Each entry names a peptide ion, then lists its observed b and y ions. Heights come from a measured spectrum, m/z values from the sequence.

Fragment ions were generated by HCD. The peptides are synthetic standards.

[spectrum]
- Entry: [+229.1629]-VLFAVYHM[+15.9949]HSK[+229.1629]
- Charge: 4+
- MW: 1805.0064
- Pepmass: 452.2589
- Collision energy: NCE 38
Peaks
1) m/z 300.6870 intensité 70 = y_3++
2) m/z 329.2386 intensité 559 = b_1
3) m/z 374.2047 intensité 80 = y_4++
4) m/z 376.2757 intensité 280 = y_1
5) m/z 442.3227 intensité 999 = b_2
6) m/z 442.7341 intensité 130 = y_5++
7) m/z 463.3078 intensité 450 = y_2
8) m/z 493.2656 intensité 40 = y_10+++
9) m/z 524.2658 intensité 160 = y_6++
10) m/z 573.8000 intensité 80 = y_7++
11) m/z 589.3911 intensité 599 = b_3
12) m/z 600.3667 intensité 430 = y_3
13) m/z 609.3185 intensité 80 = y_8++
14) m/z 660.4282 intensité 380 = b_4
15) m/z 747.4021 intensité 70 = y_4
16) m/z 759.4966 intensité 60 = b_5

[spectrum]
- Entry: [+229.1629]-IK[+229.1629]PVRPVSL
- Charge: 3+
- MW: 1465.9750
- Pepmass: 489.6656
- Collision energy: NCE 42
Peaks
1) m/z 132.1019 intensité 171 = y_1
2) m/z 219.1339 intensité 195 = y_2
3) m/z 343.2543 intensité 244 = b_1
4) m/z 350.7597 intensité 999 = b_2++
5) m/z 399.2861 intensité 37 = b_3++
6) m/z 415.2551 intensité 85 = y_4
7) m/z 448.8203 intensité 341 = b_4++
8) m/z 526.8708 intensité 37 = b_5++
9) m/z 562.8713 intensité 256 = y_8++
10) m/z 571.3562 intensité 37 = y_5
11) m/z 575.3973 intensité 24 = b_6++
12) m/z 670.4246 intensité 24 = y_6
13) m/z 700.5121 intensité 49 = b_2
14) m/z 767.4774 intensité 305 = y_7
15) m/z 896.6334 intensité 12 = b_4

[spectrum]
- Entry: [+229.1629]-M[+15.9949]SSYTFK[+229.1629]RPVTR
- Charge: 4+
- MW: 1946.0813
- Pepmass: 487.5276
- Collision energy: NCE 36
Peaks
1) m/z 175.1190 intensité 160 = y_1
2) m/z 236.6475 intensité 20 = y_4++
3) m/z 276.1666 intensité 20 = y_2
4) m/z 314.6981 intensité 10 = y_5++
5) m/z 375.2350 intensité 20 = y_3
6) m/z 377.2056 intensité 20 = b_1
7) m/z 378.2433 intensité 70 = y_7+++
8) m/z 411.9258 intensité 10 = y_8+++
9) m/z 466.2803 intensité 30 = y_9+++
10) m/z 472.2878 intensité 999 = y_4
11) m/z 495.2909 intensité 230 = y_10+++
12) m/z 524.3016 intensité 190 = y_11+++
13) m/z 551.2697 intensité 40 = b_3
14) m/z 591.6638 intensité 30 = b_11+++
15) m/z 617.3851 intensité 10 = y_8++
16) m/z 698.9167 intensité 10 = y_9++
17) m/z 714.3330 intensité 20 = b_4
18) m/z 742.4328 intensité 10 = y_10++
19) m/z 785.9488 intensité 80 = y_11++
20) m/z 786.9341 intensité 50 = b_9++

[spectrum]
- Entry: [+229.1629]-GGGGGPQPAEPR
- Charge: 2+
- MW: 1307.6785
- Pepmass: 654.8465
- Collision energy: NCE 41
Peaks
1) m/z 175.1190 intensité 240 = y_1
2) m/z 272.1717 intensité 999 = y_2
3) m/z 287.1917 intensité 40 = b_1
4) m/z 344.2131 intensité 50 = b_2
5) m/z 401.2346 intensité 50 = b_3
6) m/z 458.2561 intensité 90 = b_4
7) m/z 515.2775 intensité 420 = b_5
8) m/z 569.3042 intensité 120 = y_5
9) m/z 612.3303 intensité 30 = b_6
10) m/z 740.3889 intensité 589 = b_7
11) m/z 794.4155 intensité 50 = y_7
12) m/z 837.4417 intensité 30 = b_8
13) m/z 851.4370 intensité 30 = y_8
14) m/z 908.4788 intensité 130 = b_9
15) m/z 965.4799 intensité 20 = y_10
16) m/z 1022.5014 intensité 40 = y_11
17) m/z 1037.5214 intensité 150 = b_10

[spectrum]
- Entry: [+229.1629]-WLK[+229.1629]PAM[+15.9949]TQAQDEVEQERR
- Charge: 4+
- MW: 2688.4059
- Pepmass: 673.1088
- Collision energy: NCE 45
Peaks
1) m/z 166.1137 intensité 350 = y_2++
2) m/z 175.1190 intensité 999 = y_1
3) m/z 230.6350 intensité 20 = y_3++
4) m/z 294.6642 intensité 130 = y_4++
5) m/z 331.2201 intensité 160 = y_2
6) m/z 354.1721 intensité 30 = y_8+++
7) m/z 359.1855 intensité 30 = y_5++
8) m/z 408.7198 intensité 190 = y_6++
9) m/z 416.2495 intensité 579 = b_1
10) m/z 443.7994 intensité 929 = b_3++
11) m/z 460.2627 intensité 20 = y_3
12) m/z 473.2411 intensité 340 = y_7++
13) m/z 492.3258 intensité 40 = b_4++
14) m/z 527.8443 intensité 519 = b_5++
15) m/z 529.3336 intensité 410 = b_2
16) m/z 530.7545 intensité 40 = y_8++
17) m/z 588.3212 intensité 100 = y_4
18) m/z 594.7838 intensité 20 = y_9++
19) m/z 601.3620 intensité 80 = b_6++
20) m/z 630.3024 intensité 50 = y_10++
21) m/z 651.8859 intensité 50 = b_7++
22) m/z 694.3317 intensité 150 = y_11++
23) m/z 715.9152 intensité 20 = b_8++
24) m/z 717.3638 intensité 70 = y_5
25) m/z 744.8555 intensité 50 = y_12++
26) m/z 816.4323 intensité 50 = y_6
27) m/z 886.5915 intensité 70 = b_3
28) m/z 945.4749 intensité 80 = y_7
29) m/z 1054.6814 intensité 20 = b_5
30) m/z 1060.5018 intensité 30 = y_8
31) m/z 1259.5974 intensité 20 = y_10

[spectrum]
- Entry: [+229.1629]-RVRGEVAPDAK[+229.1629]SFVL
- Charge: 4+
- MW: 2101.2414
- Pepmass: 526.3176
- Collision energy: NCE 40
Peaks
1) m/z 132.1019 intensité 204 = y_1
2) m/z 231.1703 intensité 261 = y_2
3) m/z 276.5065 intensité 34 = b_5+++
4) m/z 309.5293 intensité 34 = b_6+++
5) m/z 321.2241 intensité 45 = b_3++
6) m/z 333.2083 intensité 159 = b_7+++
7) m/z 403.9016 intensité 352 = b_9+++
8) m/z 414.2561 intensité 227 = b_5++
9) m/z 427.5806 intensité 102 = b_10+++
10) m/z 463.7903 intensité 204 = b_6++
11) m/z 499.3088 intensité 579 = b_7++
12) m/z 546.6666 intensité 806 = b_11+++
13) m/z 575.6772 intensité 999 = b_12+++
14) m/z 605.3487 intensité 919 = b_9++
15) m/z 624.7001 intensité 477 = b_13+++
16) m/z 640.8672 intensité 79 = b_10++
17) m/z 657.7228 intensité 45 = b_14+++

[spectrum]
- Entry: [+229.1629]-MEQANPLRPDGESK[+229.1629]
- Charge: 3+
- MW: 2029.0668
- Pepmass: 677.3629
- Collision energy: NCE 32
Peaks
1) m/z 361.2107 intensité 100 = b_1
2) m/z 376.2757 intensité 80 = y_1
3) m/z 431.2294 intensité 50 = y_6++
4) m/z 463.3078 intensité 130 = y_2
5) m/z 490.2533 intensité 120 = b_2
6) m/z 509.2800 intensité 30 = y_7++
7) m/z 585.3185 intensité 360 = b_8++
8) m/z 592.3503 intensité 20 = y_3
9) m/z 614.3484 intensité 90 = y_9++
10) m/z 618.3119 intensité 80 = b_3
11) m/z 649.3718 intensité 599 = y_4
12) m/z 689.3490 intensité 90 = b_4
13) m/z 691.3584 intensité 999 = b_10++
14) m/z 706.8884 intensité 60 = y_11++
15) m/z 719.8691 intensité 20 = b_11++
16) m/z 764.3987 intensité 30 = y_5
17) m/z 770.9177 intensité 160 = y_12++
18) m/z 784.3904 intensité 80 = b_12++
19) m/z 803.3919 intensité 300 = b_5
20) m/z 827.9064 intensité 10 = b_13++
21) m/z 835.4390 intensité 180 = y_13++
22) m/z 861.4515 intensité 440 = y_6
23) m/z 900.4446 intensité 30 = b_6
24) m/z 1013.5287 intensité 70 = b_7
25) m/z 1381.7096 intensité 20 = b_10

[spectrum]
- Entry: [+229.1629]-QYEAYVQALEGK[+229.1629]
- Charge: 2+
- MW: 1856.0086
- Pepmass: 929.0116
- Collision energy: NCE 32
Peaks
1) m/z 358.2288 intensité 849 = b_1
2) m/z 376.2757 intensité 270 = y_1
3) m/z 433.2972 intensité 999 = y_2
4) m/z 521.2921 intensité 350 = b_2
5) m/z 562.3398 intensité 490 = y_3
6) m/z 650.3347 intensité 729 = b_3
7) m/z 675.4238 intensité 400 = y_4
8) m/z 721.3718 intensité 649 = b_4
9) m/z 746.4610 intensité 500 = y_5
10) m/z 874.5195 intensité 579 = y_6
11) m/z 884.4351 intensité 779 = b_5
12) m/z 973.5880 intensité 440 = y_7
13) m/z 983.5035 intensité 599 = b_6
14) m/z 1111.5621 intensité 380 = b_7
15) m/z 1136.6512 intensité 330 = y_8
16) m/z 1182.5992 intensité 290 = b_8
17) m/z 1207.6884 intensité 310 = y_9
18) m/z 1295.6833 intensité 190 = b_9
19) m/z 1336.7310 intensité 180 = y_10
20) m/z 1424.7260 intensité 220 = b_10
21) m/z 1481.7474 intensité 60 = b_11
22) m/z 1499.7943 intensité 340 = y_11

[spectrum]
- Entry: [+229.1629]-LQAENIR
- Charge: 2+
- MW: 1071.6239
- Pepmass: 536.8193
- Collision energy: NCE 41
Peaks
1) m/z 175.1190 intensité 999 = y_1
2) m/z 288.2030 intensité 150 = y_2
3) m/z 343.2543 intensité 360 = b_1
4) m/z 402.2459 intensité 330 = y_3
5) m/z 471.3128 intensité 529 = b_2
6) m/z 531.2885 intensité 70 = y_4
7) m/z 542.3500 intensité 450 = b_3
8) m/z 602.3256 intensité 150 = y_5
9) m/z 671.3926 intensité 639 = b_4
10) m/z 730.3842 intensité 320 = y_6
11) m/z 785.4355 intensité 689 = b_5

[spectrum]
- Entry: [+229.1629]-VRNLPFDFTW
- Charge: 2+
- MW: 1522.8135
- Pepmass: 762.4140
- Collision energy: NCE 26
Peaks
1) m/z 205.0972 intensité 90 = y_1
2) m/z 306.1448 intensité 150 = y_2
3) m/z 329.2386 intensité 20 = b_1
4) m/z 405.2634 intensité 10 = b_5++
5) m/z 453.2133 intensité 10 = y_3
6) m/z 478.7976 intensité 30 = b_6++
7) m/z 485.3397 intensité 10 = b_2
8) m/z 536.3110 intensité 999 = b_7++
9) m/z 599.3827 intensité 20 = b_3
10) m/z 609.8453 intensité 200 = b_8++
11) m/z 660.3691 intensité 549 = b_9++
12) m/z 712.4667 intensité 130 = b_4
13) m/z 812.3614 intensité 80 = y_6
14) m/z 925.4454 intensité 10 = y_7
15) m/z 956.5879 intensité 40 = b_6
16) m/z 1071.6149 intensité 150 = b_7
17) m/z 1195.5895 intensité 10 = y_9
18) m/z 1218.6832 intensité 100 = b_8
19) m/z 1319.7310 intensité 60 = b_9